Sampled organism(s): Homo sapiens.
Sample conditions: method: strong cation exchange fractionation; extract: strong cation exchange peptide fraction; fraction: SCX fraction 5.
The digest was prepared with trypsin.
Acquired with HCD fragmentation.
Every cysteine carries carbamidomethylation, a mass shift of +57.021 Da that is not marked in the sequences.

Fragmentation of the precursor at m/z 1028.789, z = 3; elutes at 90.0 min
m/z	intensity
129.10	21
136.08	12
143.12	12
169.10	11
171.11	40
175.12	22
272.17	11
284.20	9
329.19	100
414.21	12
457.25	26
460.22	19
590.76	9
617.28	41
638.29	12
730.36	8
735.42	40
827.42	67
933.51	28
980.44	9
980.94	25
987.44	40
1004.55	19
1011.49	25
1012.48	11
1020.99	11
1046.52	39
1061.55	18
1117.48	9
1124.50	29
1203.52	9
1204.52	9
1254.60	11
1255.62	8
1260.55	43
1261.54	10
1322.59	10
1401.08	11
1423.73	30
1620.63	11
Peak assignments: 175.12 y1+, 329.19 y3+, 457.25 y4+, 617.28 y5+, 730.36 y6+, 827.42 y7+, 414.21 y7++, 987.44 y8+, 1203.52 y10+, 1260.55 y11+, 1620.63 y14+, 171.11 b2+, 284.20 b3+, 1061.55 b10+, 143.12 a2+, 1204.52 y10+ 13C
Match: AVLPCQHAALCELCAEGSECPICQPGR isolated at M+1
ID confidence: good
Chemical formula: C125H203N39O42S5
Explained intensity: 53%
Protein: RING finger protein unkempt homolog (UNK, Q9C0B0)
Location: 778-804
Protein's organism: Homo sapiens